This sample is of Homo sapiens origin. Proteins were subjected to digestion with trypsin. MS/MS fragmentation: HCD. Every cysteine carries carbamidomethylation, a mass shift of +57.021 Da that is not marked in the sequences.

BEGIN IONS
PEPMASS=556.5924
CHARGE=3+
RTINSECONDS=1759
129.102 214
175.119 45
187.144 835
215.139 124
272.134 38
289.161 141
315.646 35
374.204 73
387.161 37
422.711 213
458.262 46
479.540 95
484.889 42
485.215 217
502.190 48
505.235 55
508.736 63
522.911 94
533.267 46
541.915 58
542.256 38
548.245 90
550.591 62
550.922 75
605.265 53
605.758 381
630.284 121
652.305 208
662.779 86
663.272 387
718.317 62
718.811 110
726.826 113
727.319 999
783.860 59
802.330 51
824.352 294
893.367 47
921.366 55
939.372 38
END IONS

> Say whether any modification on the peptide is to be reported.
Yes: deamidation on N7.

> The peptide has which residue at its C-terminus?
Residue: arginine (R).

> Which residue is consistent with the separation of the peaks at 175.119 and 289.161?
It works out to 114.042, which fits asparagine (N) (residue mass 114.043).

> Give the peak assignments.
175.12 y1 +R, 289.16 y2 +N, 505.24 y4 +SE, 652.31 y5 +F, 824.35 y7 +GD, 939.37 y8 +N[Deamidated], 548.25 y9²⁺ +R, 605.76 y10²⁺ +D, 663.27 y11²⁺ +D, 727.32 y12²⁺ +K, 485.22 y12³⁺, 783.86 y13²⁺ +L, 522.91 y13³⁺, 215.14 b2 +TL, 458.26 b4 +KD, 422.71 b7²⁺ +DRN[Deamidated], 508.74 b9²⁺ +GD, 272.13 y2-NH3, 921.37 y8-H2O, 718.32 y12-H2O²⁺, 718.81 y12-NH3²⁺, 187.14 a2, 550.59 precursor-H2O³⁺, 387.16 internal DDR, 502.19 internal DDRN[Deamidated], 550.92 precursor-H2O³⁺ iso1

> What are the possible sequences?
1. TLKDDRN[Deamidated]GDFSENR 0.99